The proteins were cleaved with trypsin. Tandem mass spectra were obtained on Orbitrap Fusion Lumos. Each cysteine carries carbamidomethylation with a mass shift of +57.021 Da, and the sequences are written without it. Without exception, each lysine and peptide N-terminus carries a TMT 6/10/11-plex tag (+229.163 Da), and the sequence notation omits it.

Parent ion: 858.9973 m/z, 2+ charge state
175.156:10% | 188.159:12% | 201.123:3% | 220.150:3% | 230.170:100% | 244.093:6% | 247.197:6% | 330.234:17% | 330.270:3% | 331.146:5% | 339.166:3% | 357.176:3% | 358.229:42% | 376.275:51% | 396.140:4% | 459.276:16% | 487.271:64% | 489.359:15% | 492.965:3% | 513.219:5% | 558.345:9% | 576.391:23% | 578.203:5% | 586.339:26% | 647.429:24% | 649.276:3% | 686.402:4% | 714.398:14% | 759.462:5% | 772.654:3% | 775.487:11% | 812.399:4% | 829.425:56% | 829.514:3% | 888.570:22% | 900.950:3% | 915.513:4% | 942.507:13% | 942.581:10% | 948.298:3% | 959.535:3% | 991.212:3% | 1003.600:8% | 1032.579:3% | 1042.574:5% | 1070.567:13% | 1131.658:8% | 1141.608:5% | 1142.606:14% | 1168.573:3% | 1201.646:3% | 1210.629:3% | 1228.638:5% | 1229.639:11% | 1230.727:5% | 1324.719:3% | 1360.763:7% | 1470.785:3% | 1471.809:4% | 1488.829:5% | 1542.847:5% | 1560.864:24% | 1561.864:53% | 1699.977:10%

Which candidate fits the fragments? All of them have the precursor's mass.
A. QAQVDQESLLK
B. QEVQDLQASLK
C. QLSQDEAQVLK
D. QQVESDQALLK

The answer is B. How many b and y ions does each candidate match? 4 for A, 18 for B, 6 for C and 6 for D.

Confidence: confident, 99%
Explained peaks: 201.123 (internal-SL), 230.170 (whole tag), 244.093 (internal-QD), 330.234 (a1), 339.166 (internal-EVQ-18), 357.176 (internal-EVQ), 358.229 (b1), 376.275 (y1), 459.276 (a2), 487.271 (b2), 489.359 (y2), 558.345 (a3), 576.391 (y3), 586.339 (b3), 647.429 (y4), 686.402 (a4), 714.398 (b4), 775.487 (y5), 812.399 (b5-17), 829.425 (b5), 888.570 (y6), 942.507 (b6), 1003.600 (y7), 1042.574 (a7), 1070.567 (b7), 1131.658 (y8), 1141.608 (b8), 1210.629 (b9-18), 1228.638 (b9), 1230.727 (y9)